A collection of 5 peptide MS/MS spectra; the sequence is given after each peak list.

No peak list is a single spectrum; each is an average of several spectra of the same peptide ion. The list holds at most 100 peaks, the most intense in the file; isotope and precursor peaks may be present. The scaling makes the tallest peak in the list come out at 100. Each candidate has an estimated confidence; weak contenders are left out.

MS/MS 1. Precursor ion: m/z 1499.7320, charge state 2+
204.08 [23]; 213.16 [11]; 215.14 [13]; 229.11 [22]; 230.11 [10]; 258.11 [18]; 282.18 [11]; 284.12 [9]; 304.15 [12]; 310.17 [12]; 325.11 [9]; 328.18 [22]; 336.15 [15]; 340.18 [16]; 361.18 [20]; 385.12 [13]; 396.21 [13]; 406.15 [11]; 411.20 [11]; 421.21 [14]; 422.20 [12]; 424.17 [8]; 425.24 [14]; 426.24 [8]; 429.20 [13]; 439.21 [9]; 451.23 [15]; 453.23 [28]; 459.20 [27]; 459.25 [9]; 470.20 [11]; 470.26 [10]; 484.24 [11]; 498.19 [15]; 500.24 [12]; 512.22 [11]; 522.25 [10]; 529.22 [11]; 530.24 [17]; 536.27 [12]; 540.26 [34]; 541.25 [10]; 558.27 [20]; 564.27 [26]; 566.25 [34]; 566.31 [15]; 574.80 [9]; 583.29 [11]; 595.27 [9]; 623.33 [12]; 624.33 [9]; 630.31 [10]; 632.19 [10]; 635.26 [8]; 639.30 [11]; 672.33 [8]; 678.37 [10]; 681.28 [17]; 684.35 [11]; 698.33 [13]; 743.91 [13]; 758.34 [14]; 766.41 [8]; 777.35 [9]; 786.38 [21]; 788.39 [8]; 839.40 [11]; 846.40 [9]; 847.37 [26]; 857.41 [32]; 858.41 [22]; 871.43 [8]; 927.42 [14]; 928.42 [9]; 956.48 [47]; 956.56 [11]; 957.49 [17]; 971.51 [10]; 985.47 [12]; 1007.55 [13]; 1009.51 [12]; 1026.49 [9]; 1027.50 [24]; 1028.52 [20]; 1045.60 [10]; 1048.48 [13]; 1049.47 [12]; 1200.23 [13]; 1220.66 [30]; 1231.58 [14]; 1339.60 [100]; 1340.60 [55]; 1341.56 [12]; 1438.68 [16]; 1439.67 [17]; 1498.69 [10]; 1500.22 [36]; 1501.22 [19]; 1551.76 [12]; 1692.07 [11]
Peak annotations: y3 451.23 | y4 566.25 | y5 681.28 | y7 927.42 | y8 1026.49 | y11 1339.60 | y12 1438.68 | y13 1551.76 | b2 229.11 | b3 328.18 | b5 558.27 | b7 786.38 | b8 857.41 | b9 956.48 | b10 1027.50 | b12 1231.58 | b3-H2O 310.17 | b5-H2O 540.26 | b8-H2O 839.40 | b10-H2O 1009.51 | internal-IVPD 425.24 | internal-ELDA 429.20 | internal-TELD 459.20 | internal-IVPD 13C 426.24 | b8 13C 858.41 | y7 13C 928.42 | b9 13C 957.49 | y11 13C 1340.60 | y12 13C 1439.67
Proposed peptide: EVVTELDAVAGFSEIVPDTVVFDDFER
Reliability: secure, 99%
Mods: none
Elemental formula: C135H204N30O47
Calculated monoisotopic mass: 2997.4495 Da
Bond coverage: 16 of 26
Residues the ladder does not order: E1-V2, T4-E5, L6-D7, G11-F12, S13-E14, P17-T19, V21-F22, F25-R27

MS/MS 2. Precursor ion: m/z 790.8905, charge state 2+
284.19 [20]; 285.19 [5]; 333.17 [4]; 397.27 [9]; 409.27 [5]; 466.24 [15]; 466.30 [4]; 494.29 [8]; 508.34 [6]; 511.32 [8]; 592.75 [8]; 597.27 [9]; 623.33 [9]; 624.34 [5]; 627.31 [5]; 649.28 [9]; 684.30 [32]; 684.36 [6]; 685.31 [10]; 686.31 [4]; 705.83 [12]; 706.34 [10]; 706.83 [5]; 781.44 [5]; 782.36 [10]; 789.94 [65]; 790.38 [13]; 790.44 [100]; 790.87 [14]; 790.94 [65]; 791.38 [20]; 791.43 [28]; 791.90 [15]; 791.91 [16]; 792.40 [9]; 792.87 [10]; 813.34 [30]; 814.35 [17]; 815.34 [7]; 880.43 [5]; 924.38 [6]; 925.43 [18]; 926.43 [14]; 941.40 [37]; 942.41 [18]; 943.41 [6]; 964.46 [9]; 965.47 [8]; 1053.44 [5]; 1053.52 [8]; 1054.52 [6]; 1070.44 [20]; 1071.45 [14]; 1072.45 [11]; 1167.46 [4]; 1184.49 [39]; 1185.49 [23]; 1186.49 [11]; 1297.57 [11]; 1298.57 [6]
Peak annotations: y3 466.24 | y4 597.27 | y5 684.30 | y6 813.34 | y7 941.40 | y8 1070.44 | y9 1184.49 | y9++ 592.75 | y10 1297.57 | y10++ 649.28 | y11++ 705.83 | b3 284.19 | b4 397.27 | b5 511.32 | y7-NH3 924.38 | y9-NH3 1167.46 | b5-NH3 494.29 | b6-NH3 623.33 | b8-NH3 880.43 | prec-NH3++ 782.36 | prec++ 790.87 | b3 13C 285.19 | b6-NH3 13C 624.34 | y5 13C 685.31 | y5 13C2 686.31 | y11++ 13C 706.34 | y11++ 13C2 706.83 | prec++ 13C 791.38 | prec++ 13C2 791.90 | prec++ 13C3 792.40 | y6 13C 814.35 | y6 13C2 815.34 | y7 13C 942.41 | y7 13C2 943.41 | y8 13C 1071.45 | y8 13C2 1072.45 | y9 13C 1185.49 | y9 13C2 1186.49 | y10 13C 1298.57
Proposed peptide: GLLLNEQESMYQR
Reliability: secure, 99%
Mods: none
Elemental formula: C67H109N19O23S
Calculated monoisotopic mass: 1579.7664 Da
Bond coverage: 9 of 12
Residues the ladder does not order: G1-L2, Y11-R13

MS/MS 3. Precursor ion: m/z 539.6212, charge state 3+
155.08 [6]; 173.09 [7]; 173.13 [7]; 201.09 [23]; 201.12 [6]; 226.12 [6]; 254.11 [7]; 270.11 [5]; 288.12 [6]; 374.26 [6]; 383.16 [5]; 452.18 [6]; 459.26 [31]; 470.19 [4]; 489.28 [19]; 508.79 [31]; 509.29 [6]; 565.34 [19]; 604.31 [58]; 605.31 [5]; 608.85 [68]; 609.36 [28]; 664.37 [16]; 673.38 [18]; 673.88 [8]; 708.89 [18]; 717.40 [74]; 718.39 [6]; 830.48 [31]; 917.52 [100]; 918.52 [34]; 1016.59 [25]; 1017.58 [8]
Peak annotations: y3 374.26 | y4 489.28 | y5 604.31 | y6 717.40 | y7 830.48 | y8 917.52 | y8++ 459.26 | y9 1016.59 | y9++ 508.79 | y10++ 565.34 | y11++ 608.85 | y12++ 673.38 | y13++ 708.89 | b2 201.09 | y12-H2O++ 664.37 | b3-H2O 254.11 | b4-H2O 383.16 | b5-H2O 470.19 | a2 173.09 | internal-SL-CO 173.13 | internal-SL 201.12 | internal-AES-H2O 270.11 | internal-AES 288.12 | y9++ 13C 509.29 | y5 13C 605.31 | y11++ 13C 609.36 | y12++ 13C 673.88 | y6 13C 718.39 | y8 13C 918.52 | y9 13C 1017.58
Proposed peptide: EAAESLVSLLDDAKR
Reliability: secure, 99%
Mods: none
Elemental formula: C68H117N19O26
Calculated monoisotopic mass: 1615.8417 Da
Bond coverage: 11 of 14
Residues the ladder does not order: E1-A2, A13-R15

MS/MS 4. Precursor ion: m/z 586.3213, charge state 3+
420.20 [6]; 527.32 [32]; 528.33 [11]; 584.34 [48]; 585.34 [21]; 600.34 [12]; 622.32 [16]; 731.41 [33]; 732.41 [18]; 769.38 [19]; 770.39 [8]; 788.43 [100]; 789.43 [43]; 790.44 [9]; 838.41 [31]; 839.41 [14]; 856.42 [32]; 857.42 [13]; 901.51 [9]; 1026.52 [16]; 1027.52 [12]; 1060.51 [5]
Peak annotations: y5 527.32 | y6 584.34 | y7 731.41 | y8 788.43 | y9 901.51 | b6 622.32 | b7 769.38 | b8 856.42 | b10 1026.52 | b8-H2O 838.41 | b8-NH3++ 420.20 | y5 13C 528.33 | y6 13C 585.34 | y7 13C 732.41 | b7 13C 770.39 | y8 13C 789.43 | y8 13C2 790.44 | b8-H2O 13C 839.41 | b8 13C 857.42 | b10 13C 1027.52
Proposed peptide: GIHVSQFSIGFGPALAR
Reliability: probable, 90%
Mods: none
Elemental formula: C81H125N23O21
Calculated monoisotopic mass: 1755.9420 Da
Bond coverage: 7 of 16
Residues the ladder does not order: G1-Q6, P13-R17

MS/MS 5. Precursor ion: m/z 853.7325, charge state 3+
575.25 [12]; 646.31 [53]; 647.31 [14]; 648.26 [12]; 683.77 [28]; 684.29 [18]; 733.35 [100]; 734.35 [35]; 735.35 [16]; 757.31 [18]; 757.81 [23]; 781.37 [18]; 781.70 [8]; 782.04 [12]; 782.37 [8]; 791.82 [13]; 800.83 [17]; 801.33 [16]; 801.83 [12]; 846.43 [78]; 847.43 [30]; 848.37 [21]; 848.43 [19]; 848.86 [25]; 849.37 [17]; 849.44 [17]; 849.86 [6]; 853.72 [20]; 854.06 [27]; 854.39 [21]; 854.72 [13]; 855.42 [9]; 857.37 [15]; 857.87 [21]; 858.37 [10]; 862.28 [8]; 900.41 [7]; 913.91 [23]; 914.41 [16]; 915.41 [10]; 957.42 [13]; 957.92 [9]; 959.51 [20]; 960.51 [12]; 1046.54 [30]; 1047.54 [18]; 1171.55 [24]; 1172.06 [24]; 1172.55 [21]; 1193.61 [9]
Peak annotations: y6 646.31 | y7 733.35 | y8 846.43 | y9 959.51 | y10 1046.54 | y11 1193.61 | y22++ 1171.55 | y22+++ 781.37 | b7 862.28 | b12++ 648.26 | b13++ 683.77 | b14++ 757.31 | b15++ 800.83 | b16++ 857.37 | b17++ 913.91 | b18++ 957.42 | b15-H2O++ 791.82 | b16-H2O++ 848.37 | prec+++ 853.72 | y6 13C 647.31 | b13++ 13C 684.29 | y7 13C 734.35 | y7 13C2 735.35 | b14++ 13C 757.81 | y22+++ 13C 781.70 | y22+++ 13C2 782.04 | y22+++ 13C3 782.37 | b15++ 13C 801.33 | b15++ 13C2 801.83 | y8 13C 847.43 | y8 13C2 848.43 | b16-H2O++ 13C 848.86 | b16-H2O++ 13C2 849.37 | y8 13C3 849.44 | b16-H2O++ 13C3 849.86 | prec+++ 13C 854.06 | prec+++ 13C2 854.39 | prec+++ 13C3 854.72 | b16++ 13C 857.87 | b16++ 13C2 858.37 | b17++ 13C 914.41 | b18++ 13C 957.92 | y9 13C 960.51 | y10 13C 1047.54 | y22++ 13C 1172.06 | y22++ 13C2 1172.55
Proposed peptide: GC[+57.0215]PYC[+57.0215]SHPPPAAAFSLLSPAEAMK
Reliability: probable, 90%
Mods: carbamidomethylation on C2 and carbamidomethylation on C5
Elemental formula: C113H171N29O33S3
Calculated monoisotopic mass: 2558.1756 Da
Bond coverage: 9 of 23
Residues the ladder does not order: G1-C2, P3-H7, P8-A12, P19-K24

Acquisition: The sample under study is from Zea mays. The fragmentation method was CID.